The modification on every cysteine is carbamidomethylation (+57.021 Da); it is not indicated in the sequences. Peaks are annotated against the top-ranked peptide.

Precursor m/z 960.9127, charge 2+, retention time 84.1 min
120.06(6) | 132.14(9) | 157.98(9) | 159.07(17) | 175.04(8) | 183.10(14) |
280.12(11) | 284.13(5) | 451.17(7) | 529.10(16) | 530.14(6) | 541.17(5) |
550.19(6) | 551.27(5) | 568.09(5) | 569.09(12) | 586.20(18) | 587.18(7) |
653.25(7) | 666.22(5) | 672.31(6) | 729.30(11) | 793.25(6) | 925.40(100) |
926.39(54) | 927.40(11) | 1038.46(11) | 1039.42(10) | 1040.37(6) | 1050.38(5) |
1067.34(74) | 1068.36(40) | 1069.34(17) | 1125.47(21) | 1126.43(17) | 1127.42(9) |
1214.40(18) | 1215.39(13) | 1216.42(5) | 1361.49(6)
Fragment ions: 175.04 y(1) +R, 653.25 y(5), 1067.34 y(9), 1214.40 y(10) +F, 1361.49 y(11) +F, 157.98 y(1)-NH3, 1050.38 y(9)-NH3, 672.31 y(11)-H2O++, 120.06 immonium F, 159.07 immonium W, 1068.36 y(9) M+1, 1215.39 y(10) M+1
Ranking:
1. GDWNSFFPGFLCACSR (90%)
Modifications: only the fixed ones | Explained intensity: 34% | Cleavages seen: 5 of 15 | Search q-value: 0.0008 | Protein: WSC domain-containing protein (A0A913XL14) | Location: 326-341 | Organism: Exaiptasia diaphana | Residues whose order the peaks leave open: G1-S5, P8-L11, C12-S15

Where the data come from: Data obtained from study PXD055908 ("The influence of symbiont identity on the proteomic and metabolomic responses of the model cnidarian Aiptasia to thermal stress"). Source organism: Exaiptasia diaphana. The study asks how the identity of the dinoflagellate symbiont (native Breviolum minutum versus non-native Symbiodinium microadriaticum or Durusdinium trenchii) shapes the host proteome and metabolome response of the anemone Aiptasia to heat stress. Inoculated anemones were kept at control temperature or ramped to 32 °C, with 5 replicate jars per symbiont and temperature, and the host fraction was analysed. Recorded for this sample: material: host tissue fraction (symbionts removed). The digest was prepared with trypsin. Peptides were fragmented with HCD and the spectra were recorded on Orbitrap Fusion Lumos. Expect fragment mass errors of up to 0.5 m/z.